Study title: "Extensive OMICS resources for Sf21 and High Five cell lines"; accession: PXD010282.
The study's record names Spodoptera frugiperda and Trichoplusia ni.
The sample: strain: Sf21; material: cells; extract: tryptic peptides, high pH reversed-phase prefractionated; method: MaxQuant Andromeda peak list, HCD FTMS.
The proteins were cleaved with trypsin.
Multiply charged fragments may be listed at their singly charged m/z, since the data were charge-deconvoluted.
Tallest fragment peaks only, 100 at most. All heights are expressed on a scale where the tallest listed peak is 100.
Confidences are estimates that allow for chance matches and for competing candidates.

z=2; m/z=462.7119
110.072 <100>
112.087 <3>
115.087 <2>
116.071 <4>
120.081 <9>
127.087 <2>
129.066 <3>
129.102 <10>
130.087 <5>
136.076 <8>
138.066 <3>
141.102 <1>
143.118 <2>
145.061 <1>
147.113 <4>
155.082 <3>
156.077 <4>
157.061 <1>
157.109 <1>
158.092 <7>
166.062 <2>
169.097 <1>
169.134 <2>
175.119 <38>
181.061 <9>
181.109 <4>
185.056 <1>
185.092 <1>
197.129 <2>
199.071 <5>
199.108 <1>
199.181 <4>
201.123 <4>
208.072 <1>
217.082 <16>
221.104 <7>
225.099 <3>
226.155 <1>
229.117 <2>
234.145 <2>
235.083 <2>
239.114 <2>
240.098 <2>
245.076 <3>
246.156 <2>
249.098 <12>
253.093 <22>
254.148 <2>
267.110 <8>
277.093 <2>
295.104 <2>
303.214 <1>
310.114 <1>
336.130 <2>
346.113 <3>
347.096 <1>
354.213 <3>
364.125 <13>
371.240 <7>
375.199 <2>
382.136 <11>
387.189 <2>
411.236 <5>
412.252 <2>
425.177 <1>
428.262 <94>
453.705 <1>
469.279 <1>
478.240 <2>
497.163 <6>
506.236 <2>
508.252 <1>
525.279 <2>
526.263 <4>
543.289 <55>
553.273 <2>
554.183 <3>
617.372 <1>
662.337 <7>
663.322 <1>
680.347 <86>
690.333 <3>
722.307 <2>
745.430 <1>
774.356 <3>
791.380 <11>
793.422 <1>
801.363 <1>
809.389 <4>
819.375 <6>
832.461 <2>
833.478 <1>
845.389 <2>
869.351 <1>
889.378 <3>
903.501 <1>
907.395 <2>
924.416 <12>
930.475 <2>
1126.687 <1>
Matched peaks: {"y1": 175.119, "y3": 371.240, "y4": 428.262, "y5": 543.289, "y6": 680.347, "y7": 809.389, "b2": 245.076, "b3": 382.136, "b4": 497.163, "b5": 554.183, "y1-18": 157.109, "y1-17": 158.092, "y3-17": 354.213, "y4-17": 411.236, "y5-18": 525.279, "y5-17": 526.263, "y6-18": 662.337, "y6-17": 663.322, "y7-18": 791.380, "b3-18": 364.125, "a2": 217.082, "parent-18(2+)": 453.705, "parent": 924.416, "internal-GP-28": 127.087, "internal-GP": 155.082, "internal-PV-28": 169.134, "internal-PV": 197.129, "internal-HD-28": 225.099, "internal-EH-28": 239.114, "internal-EH-18": 249.098, "internal-HD": 253.093, "internal-GPV": 254.148, "internal-EH": 267.110, "internal-HDG": 310.114, "imm. H": 110.072, "imm. R-17": 112.087}
Proposed sequence: DEHDGPVR - 99%
Elemental formula: C37H57N13O15
Precursor error: -0.5 ppm
Measured neutral mass: 923.409 Da